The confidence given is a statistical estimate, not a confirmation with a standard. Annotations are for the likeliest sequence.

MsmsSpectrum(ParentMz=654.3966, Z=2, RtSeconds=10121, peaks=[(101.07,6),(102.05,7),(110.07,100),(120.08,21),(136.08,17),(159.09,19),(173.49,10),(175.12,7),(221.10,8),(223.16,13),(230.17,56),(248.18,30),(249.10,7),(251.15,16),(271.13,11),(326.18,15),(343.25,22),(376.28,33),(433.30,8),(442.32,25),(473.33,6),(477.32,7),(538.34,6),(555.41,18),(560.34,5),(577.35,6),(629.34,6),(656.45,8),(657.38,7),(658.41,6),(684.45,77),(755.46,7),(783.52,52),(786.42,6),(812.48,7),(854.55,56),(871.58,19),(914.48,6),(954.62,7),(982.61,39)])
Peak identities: y3 = 326.18 | b1 = 343.25 | b2 = 442.32 | b3 = 555.41 | b4 = 684.45 | b5 = 783.52 | b6 = 854.55 | b7 = 982.61 | b8²⁺ = 560.34 | a4 = 656.45 | a7 = 954.62 | int HL-CO = 223.16 | int HL = 251.15 | immonium Q = 101.07 | immonium E = 102.05 | immonium H = 110.07 | cleaved tag = 230.17
Best candidate: [TMT6plex]-LVLEVAQHLG (prob. 0.99)
Modified residues: a TMT 6/10/11-plex tag on the N-terminus
Elemental formula: C57[13C]4H103N14[15N]O16
Mass error: -1.9 ppm
Explained intensity: 67%
Bonds covered: 8 of 9
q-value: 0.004
Specificity: one end was not made by the enzyme

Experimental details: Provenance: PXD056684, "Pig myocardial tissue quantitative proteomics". The sample is from Sus scrofa domesticus. Conditions of this sample: strain: Large White; material: myocardial tissue. The enzyme used for digestion was trypsin. Mass spectrometer: Orbitrap Fusion. Fragmentation method: HCD.